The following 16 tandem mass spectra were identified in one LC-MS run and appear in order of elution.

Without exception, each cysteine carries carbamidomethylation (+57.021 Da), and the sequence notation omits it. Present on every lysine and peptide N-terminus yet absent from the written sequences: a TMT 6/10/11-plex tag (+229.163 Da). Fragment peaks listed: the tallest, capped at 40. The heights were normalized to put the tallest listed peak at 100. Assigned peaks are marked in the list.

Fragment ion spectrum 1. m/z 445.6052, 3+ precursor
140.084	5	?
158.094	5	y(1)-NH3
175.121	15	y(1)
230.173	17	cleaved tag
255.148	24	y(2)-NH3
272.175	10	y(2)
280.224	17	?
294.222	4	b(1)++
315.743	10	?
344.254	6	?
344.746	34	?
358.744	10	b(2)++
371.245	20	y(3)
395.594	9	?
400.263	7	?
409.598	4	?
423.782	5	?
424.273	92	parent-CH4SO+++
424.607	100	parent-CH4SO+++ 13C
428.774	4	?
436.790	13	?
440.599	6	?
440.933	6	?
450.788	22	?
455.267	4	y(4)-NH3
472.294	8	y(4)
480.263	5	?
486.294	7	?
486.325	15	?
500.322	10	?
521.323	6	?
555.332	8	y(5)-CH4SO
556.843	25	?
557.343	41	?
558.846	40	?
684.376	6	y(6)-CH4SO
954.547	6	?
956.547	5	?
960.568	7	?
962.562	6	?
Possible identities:
- KEM[Oxidation]TVPR (confidence 0.99)
Chemical formula: C52[13C]8H105N13[15N]2O16S; Cleavages seen: 6 of 6

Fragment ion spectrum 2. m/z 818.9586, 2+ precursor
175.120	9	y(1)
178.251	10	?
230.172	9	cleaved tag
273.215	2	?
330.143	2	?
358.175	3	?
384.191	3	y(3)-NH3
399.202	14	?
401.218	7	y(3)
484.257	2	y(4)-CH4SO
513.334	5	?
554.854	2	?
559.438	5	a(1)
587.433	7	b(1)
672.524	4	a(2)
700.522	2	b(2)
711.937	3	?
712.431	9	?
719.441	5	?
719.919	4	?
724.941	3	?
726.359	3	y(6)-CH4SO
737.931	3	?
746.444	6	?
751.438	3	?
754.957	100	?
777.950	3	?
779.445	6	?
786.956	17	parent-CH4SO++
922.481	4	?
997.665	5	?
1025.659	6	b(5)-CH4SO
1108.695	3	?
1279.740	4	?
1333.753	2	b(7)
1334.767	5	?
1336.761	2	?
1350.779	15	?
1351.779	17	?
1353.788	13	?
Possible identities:
- KLM[Oxidation]QNM[Oxidation]PER (confidence 0.90)
Chemical formula: C63[13C]8H123N17[15N]2O20S2; Cleavages seen: 5 of 8

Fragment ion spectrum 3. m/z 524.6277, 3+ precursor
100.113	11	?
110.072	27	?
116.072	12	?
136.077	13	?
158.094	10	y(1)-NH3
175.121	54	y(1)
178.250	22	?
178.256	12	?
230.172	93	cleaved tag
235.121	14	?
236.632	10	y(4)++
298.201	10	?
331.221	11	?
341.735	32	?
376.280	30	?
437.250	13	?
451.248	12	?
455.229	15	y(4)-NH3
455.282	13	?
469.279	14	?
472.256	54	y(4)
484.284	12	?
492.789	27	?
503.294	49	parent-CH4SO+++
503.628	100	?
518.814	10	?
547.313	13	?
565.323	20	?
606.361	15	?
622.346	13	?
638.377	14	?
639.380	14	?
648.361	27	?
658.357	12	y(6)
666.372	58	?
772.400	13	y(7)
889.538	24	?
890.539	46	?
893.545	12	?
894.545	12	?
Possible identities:
- RPGM[Oxidation]INSVPAER (confidence 0.90)
Chemical formula: C63[13C]4H115N20[15N]O20S; Cleavages seen: 4 of 11

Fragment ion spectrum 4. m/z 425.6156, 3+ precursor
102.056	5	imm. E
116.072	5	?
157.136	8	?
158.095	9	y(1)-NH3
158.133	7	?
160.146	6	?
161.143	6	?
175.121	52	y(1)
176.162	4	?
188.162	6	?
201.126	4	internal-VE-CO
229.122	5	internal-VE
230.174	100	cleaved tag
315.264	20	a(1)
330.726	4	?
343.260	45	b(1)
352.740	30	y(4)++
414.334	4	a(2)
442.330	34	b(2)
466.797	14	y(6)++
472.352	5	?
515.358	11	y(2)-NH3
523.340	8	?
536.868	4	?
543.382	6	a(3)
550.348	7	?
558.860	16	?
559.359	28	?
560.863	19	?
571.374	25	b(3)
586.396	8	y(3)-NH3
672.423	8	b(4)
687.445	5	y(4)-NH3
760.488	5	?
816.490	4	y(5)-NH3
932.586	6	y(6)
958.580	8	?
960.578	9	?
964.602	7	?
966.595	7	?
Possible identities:
- IVETAKR (confidence 0.99)
Chemical formula: C51[13C]8H105N13[15N]2O15; Cleavages seen: 5 of 6

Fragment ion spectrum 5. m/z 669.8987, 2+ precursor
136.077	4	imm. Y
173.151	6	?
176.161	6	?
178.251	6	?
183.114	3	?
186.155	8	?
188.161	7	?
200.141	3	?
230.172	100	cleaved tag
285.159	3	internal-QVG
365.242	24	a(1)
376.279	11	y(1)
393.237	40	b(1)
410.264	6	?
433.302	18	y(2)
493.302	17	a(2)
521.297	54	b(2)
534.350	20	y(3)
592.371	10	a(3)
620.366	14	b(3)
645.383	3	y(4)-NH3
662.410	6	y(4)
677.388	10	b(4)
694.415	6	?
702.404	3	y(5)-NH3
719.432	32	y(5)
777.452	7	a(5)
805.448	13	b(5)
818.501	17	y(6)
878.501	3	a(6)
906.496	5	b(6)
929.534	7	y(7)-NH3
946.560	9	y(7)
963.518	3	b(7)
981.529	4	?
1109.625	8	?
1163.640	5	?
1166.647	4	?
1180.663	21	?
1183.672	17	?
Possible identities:
- YQVGQTGK (confidence 0.99)
Chemical formula: C54[13C]8H101N13[15N]2O17; Cleavages seen: 7 of 7

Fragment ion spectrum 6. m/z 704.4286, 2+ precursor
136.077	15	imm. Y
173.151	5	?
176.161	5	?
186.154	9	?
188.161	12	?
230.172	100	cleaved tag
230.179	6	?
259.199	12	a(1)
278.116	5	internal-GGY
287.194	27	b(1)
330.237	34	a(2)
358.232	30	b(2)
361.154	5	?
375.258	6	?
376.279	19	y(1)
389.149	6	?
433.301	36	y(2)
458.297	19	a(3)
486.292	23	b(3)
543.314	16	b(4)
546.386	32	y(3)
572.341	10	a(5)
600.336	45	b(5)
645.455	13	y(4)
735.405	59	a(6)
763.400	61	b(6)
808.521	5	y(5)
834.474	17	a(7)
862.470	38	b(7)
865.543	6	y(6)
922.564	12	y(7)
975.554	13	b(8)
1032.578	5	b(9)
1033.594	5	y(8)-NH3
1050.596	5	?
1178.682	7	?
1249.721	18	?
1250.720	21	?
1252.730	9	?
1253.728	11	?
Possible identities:
- GAQGGYVLGK (confidence 0.99)
Chemical formula: C58[13C]8H108N14[15N]2O17; Cleavages seen: 9 of 9

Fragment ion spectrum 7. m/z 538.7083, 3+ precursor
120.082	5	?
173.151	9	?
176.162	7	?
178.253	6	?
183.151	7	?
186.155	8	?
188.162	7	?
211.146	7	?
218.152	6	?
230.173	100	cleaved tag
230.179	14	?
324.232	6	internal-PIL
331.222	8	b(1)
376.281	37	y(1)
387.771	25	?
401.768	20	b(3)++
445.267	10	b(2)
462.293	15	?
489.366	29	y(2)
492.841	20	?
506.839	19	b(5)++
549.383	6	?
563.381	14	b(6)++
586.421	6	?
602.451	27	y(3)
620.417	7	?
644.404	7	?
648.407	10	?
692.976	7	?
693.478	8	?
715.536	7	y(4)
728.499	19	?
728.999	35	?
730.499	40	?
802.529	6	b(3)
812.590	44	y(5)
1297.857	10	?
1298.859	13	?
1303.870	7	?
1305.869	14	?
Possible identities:
- TNKPILLK (confidence 0.99)
Chemical formula: C67[13C]12H139N14[15N]3O17; Cleavages seen: 7 of 7

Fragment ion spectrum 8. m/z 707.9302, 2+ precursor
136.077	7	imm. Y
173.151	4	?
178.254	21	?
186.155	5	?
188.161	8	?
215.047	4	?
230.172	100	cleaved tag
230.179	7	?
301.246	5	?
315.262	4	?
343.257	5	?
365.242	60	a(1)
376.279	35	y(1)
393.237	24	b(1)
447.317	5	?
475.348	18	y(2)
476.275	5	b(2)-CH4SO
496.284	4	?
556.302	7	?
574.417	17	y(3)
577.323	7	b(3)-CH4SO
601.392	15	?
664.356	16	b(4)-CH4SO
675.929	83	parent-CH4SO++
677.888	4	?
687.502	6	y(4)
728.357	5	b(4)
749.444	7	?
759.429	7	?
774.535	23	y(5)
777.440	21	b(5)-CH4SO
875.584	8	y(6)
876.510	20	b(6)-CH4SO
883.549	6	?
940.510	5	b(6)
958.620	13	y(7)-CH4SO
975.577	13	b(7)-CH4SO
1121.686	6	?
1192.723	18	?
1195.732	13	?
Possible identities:
- YM[Oxidation]TSIVVK (confidence 0.99)
Chemical formula: C59[13C]8H113N11[15N]2O17S; Cleavages seen: 7 of 7

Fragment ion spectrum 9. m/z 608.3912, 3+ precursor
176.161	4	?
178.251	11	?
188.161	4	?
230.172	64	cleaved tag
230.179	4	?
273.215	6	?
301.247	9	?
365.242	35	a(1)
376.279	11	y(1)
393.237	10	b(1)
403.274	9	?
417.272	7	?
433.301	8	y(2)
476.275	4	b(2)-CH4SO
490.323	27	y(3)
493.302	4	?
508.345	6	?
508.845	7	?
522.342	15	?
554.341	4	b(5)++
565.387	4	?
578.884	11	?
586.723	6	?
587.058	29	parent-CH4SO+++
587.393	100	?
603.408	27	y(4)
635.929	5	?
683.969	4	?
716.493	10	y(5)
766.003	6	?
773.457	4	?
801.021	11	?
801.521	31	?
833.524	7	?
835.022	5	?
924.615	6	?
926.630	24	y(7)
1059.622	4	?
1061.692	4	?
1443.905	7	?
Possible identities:
- YM[Oxidation]KPLILGGK (confidence 0.99)
Chemical formula: C77[13C]12H150N15[15N]3O19S; Cleavages seen: 7 of 9

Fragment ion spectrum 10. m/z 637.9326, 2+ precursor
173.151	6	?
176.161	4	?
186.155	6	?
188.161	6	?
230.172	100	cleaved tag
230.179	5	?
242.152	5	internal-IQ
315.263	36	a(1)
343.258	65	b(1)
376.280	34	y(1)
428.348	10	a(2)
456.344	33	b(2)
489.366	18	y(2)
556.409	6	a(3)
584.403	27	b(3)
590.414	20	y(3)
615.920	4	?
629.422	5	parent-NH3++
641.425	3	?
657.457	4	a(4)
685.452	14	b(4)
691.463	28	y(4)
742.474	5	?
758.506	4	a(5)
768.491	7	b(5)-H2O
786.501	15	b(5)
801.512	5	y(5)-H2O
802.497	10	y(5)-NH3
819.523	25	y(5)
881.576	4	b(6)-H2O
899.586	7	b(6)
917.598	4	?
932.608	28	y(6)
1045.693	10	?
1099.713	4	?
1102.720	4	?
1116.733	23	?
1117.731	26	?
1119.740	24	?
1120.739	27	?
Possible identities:
- LIQTTLK (confidence 0.99)
Chemical formula: C53[13C]8H109N11[15N]2O15; Cleavages seen: 6 of 6

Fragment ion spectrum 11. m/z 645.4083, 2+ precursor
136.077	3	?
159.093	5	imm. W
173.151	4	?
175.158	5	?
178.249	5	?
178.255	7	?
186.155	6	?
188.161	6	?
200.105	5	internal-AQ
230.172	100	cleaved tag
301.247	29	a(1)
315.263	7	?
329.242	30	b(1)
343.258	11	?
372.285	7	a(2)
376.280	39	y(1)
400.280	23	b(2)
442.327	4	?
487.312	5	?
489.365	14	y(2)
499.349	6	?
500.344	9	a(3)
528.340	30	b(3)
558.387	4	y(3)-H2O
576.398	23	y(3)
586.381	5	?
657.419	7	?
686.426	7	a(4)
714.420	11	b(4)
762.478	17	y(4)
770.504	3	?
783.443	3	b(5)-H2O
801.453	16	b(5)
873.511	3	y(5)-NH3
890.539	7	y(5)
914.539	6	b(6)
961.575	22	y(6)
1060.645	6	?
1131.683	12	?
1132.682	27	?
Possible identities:
- VAQWSIK (confidence 0.99)
Chemical formula: C55[13C]8H102N12[15N]2O14; Cleavages seen: 6 of 6

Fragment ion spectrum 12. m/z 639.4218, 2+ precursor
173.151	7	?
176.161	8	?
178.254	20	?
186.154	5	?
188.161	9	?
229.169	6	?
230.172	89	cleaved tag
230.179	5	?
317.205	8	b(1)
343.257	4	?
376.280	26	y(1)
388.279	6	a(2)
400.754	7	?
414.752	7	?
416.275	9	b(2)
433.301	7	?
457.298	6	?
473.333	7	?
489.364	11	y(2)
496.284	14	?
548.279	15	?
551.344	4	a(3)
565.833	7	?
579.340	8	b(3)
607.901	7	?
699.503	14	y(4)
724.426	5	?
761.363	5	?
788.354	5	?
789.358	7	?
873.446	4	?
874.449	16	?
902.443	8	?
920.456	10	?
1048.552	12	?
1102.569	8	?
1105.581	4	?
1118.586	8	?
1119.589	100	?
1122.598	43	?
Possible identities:
- SVYPILK (confidence 0.95)
Chemical formula: C56[13C]8H106N10[15N]2O14; Cleavages seen: 5 of 6

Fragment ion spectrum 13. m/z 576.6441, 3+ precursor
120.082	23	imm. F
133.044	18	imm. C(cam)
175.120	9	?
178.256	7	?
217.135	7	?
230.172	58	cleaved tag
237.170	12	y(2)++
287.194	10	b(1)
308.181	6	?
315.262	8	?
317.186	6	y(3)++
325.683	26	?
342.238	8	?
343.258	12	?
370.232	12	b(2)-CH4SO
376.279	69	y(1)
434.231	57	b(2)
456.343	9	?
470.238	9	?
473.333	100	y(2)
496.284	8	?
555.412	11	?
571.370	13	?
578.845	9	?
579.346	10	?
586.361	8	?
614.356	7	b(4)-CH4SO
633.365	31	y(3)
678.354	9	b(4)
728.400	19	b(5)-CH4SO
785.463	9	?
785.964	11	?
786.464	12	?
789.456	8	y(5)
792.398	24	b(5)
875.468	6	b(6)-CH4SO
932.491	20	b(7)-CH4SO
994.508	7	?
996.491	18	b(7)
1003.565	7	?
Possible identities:
- GM[Oxidation]PFNFGVCPK (confidence 0.99)
Chemical formula: C73[13C]8H124N16[15N]2O19S2; Cleavages seen: 9 of 10

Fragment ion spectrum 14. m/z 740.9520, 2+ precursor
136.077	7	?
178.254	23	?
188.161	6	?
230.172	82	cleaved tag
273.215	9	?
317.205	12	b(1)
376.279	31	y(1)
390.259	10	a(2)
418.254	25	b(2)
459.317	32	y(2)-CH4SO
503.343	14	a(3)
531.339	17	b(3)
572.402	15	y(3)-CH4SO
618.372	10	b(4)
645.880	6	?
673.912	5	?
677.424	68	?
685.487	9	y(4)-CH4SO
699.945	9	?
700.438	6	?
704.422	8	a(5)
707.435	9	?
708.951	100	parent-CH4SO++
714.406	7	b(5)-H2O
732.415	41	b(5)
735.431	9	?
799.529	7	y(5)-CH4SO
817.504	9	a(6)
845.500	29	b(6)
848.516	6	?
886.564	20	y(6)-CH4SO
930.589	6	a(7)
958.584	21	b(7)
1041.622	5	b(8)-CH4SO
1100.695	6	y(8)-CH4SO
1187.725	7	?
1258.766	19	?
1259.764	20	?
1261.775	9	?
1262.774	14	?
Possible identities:
- STISNLLM[Oxidation]K (confidence 0.99)
Chemical formula: C59[13C]8H119N13[15N]2O19S; Cleavages seen: 8 of 8

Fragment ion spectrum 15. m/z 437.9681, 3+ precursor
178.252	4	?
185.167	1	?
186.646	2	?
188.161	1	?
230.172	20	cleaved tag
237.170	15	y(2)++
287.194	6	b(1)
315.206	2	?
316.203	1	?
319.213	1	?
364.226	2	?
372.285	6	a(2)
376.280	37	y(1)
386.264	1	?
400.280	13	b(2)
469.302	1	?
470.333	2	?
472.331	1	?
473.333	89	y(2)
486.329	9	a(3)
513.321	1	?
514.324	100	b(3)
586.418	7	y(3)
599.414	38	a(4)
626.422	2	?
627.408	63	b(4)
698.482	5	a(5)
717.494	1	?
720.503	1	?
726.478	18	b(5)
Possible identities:
- GINIVIPK (confidence 0.99)
Chemical formula: C56[13C]8H112N12[15N]2O14; Cleavages seen: 7 of 7

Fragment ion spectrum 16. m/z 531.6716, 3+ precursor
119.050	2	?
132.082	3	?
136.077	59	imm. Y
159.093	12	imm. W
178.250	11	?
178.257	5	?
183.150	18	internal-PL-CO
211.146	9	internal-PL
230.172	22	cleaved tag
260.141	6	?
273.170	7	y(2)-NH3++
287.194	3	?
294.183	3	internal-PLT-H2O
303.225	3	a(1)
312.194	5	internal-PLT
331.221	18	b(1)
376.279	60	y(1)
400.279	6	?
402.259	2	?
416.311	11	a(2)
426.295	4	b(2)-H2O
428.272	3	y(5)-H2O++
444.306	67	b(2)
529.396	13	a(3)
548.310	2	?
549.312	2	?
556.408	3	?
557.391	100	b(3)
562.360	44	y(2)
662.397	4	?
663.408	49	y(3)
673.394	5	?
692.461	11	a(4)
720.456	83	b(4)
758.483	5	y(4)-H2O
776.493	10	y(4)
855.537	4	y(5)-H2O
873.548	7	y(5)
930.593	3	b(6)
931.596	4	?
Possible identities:
- TLIYPLTWK (confidence 0.99)
Chemical formula: C73[13C]8H127N13[15N]2O17; Cleavages seen: 8 of 8

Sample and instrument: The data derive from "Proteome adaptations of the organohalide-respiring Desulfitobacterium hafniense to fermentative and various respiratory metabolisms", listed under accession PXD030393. The sample is from Desulfitobacterium hafniense DCB-2. enzyme=trypsin. Spectra were acquired by HCD fragmentation; the instrument was Orbitrap Fusion Lumos.